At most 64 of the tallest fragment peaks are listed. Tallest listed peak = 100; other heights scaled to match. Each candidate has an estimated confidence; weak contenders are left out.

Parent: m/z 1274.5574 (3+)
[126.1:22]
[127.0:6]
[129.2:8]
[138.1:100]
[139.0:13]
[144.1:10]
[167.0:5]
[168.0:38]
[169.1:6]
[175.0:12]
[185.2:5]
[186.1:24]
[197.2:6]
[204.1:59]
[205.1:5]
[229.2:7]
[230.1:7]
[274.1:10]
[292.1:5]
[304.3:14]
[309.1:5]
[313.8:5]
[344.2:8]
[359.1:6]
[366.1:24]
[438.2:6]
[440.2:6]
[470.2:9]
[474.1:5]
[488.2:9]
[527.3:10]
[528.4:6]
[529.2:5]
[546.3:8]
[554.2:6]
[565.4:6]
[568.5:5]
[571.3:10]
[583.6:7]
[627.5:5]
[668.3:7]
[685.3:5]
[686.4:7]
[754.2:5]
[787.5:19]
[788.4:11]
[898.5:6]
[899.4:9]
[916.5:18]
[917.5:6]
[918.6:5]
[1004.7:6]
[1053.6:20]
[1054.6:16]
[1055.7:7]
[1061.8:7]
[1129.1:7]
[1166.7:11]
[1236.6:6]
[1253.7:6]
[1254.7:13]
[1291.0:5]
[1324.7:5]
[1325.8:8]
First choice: IDDGSLTSQTKPEDDNPVENEDASIHETAS[Phospho]LEER - fair; else IDDGSLTSQTKPEDDNPVENEDASIHET[Phospho]ASLEER - speculative
Same sequence; the site is what is uncertain.
Source protein: E3 ubiquitin-protein ligase HECW2 (Hecw2, Q6I6G8); Location: 496-529; Precursor neutral mass: 3820.650 Da
Interpreted peaks (top candidate): 175.0 y1, 229.2 b2, 274.1 y4^2, 304.3 y2, 344.2 b3, 470.2 b5-H2O, 488.2 b5, 527.3 y9-H3PO4^2, 546.3 y4, 627.5 y11-H3PO4^2, 686.4 y6-H3PO4, 787.5 y7-H3PO4, 788.4 y7-H3PO4 isotope, 898.5 b17-H2O^2, 899.4 b9-H2O or b17-NH3^2, 916.5 y8-H3PO4, 917.5 b9, 1004.7 y18-H3PO4^2, 1053.6 y18^2, 1061.8 y19-H3PO4^2, 1166.7 y10-H3PO4, 1253.7 y11-H3PO4, 1324.7 y12-H3PO4

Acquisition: Organism(s): Mus musculus. Mass spectrometer used: Orbitrap Fusion Lumos. Fragment m/z values are accurate only to about 0.5.